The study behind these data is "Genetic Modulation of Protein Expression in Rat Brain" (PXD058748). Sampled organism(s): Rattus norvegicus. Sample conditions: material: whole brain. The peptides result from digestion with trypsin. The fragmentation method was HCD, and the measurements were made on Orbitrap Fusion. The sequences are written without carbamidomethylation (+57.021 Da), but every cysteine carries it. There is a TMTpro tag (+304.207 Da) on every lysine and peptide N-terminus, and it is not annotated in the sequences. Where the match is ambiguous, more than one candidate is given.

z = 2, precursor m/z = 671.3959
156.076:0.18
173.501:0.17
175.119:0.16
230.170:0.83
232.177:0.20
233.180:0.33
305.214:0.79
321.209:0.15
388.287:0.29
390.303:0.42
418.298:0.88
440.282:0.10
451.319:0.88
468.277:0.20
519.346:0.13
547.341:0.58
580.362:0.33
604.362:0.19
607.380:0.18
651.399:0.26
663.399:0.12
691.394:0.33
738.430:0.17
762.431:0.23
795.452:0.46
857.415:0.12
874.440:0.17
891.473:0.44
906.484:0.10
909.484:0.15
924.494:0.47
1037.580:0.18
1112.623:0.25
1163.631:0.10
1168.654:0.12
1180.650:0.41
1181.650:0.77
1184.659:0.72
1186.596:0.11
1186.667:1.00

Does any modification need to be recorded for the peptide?
No modifications to list.

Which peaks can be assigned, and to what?
451.319 y1 +K | 580.362 y2 +E | 651.399 y3 +A | 738.430 y4 +S | 795.452 y5 +G | 924.494 y6 +E | 418.298 b1 +L | 547.341 b2 +E | 604.362 b3 +G | 691.394 b4 +S | 762.431 b5 +A | 891.473 b6 +E | 906.484 y6-H2O | 390.303 a1 | 519.346 a2 | 663.399 a4 | 305.214 tag ion

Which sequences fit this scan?
* LEGSAEK (confidence 99%)

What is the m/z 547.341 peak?
The signal at m/z 547.341 is annotated b2: the first 2 residues (LE), charge 1+.

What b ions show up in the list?
b1, b2, b3, b4, b5 and b6.